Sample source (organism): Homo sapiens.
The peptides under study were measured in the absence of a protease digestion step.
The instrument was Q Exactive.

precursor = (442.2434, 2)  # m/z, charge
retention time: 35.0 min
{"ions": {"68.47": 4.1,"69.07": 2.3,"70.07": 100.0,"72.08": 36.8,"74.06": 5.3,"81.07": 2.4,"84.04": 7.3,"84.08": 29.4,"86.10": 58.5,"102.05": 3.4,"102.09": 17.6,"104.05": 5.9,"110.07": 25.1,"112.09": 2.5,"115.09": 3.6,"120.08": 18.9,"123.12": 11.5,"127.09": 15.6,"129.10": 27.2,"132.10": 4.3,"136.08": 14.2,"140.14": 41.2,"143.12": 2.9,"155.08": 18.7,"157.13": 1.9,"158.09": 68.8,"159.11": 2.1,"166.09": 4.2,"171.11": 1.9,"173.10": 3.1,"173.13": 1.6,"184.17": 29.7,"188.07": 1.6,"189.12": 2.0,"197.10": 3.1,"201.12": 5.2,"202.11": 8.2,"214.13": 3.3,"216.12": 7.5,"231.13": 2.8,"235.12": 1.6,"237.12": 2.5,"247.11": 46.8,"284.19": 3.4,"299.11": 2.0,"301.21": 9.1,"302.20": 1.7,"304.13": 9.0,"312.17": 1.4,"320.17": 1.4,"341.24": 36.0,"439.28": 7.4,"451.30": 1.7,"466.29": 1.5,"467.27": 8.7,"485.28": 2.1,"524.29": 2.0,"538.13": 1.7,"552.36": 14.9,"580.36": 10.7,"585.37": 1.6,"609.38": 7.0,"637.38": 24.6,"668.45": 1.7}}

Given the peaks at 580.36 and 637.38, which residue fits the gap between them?
Gap of 57.02 observed, consistent with residue mass 57.02 for glycine (G).

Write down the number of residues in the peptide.
9 residues long.

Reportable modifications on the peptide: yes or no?
No, none.

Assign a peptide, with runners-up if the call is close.
GRGPVLGPM (90%)

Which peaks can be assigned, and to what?
70.07 = imm(P) | 72.08 = imm(V) | 86.10 = imm(L/I) | 104.05 = imm(M) | 112.09 = imm(R-NH3) | 197.10 = b2-NH3 | 214.13 = b2 | 247.11 = y2 | 304.13 = y3 | 439.28 = a5 | 467.27 = b5 | 552.36 = a6 | 580.36 = b6 | 609.38 = a7 | 637.38 = b7

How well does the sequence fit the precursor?
The computed m/z is 442.2446; the error is therefore -2.6 ppm.

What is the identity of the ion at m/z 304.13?
That's y3 at m/z 304.13, in other words the last 3 residues (GPM), charge 1+.

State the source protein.
Ribonuclease H2 subunit A (RNASEH2A, O75792), residues 37 to 45.

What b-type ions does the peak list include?
b2, b5, b6 and b7.